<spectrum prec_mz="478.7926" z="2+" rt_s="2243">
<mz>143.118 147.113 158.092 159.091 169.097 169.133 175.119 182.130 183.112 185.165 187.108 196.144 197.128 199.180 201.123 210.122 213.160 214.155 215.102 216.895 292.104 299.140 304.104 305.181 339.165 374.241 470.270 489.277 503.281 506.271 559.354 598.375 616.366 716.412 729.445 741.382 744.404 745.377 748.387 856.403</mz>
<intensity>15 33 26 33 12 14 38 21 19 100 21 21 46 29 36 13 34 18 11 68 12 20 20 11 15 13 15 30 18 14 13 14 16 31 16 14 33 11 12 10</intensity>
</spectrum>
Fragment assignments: 147.113 y(1) +K, 559.354 y(5), 616.366 y(6) +G, 213.160 b(2) +LV, 185.165 a(2), 470.270 p-NH3++
Top hit: LVAGGADIIK 90%
Share of listed intensity explained: 22%; Bond coverage: 4 of 9; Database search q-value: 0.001; From protein: GRIP and coiled-coil domain containing 2 (GCC2, E1BB16); Observed mass: 955.571 Da

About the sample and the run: Taxonomy: Bos taurus. Recorded for this sample: material: anterior pituitary; treatment: high plane of nutrition; time: 21 weeks of age. The digesting enzyme was trypsin. Measured on Q Exactive HF (HCD).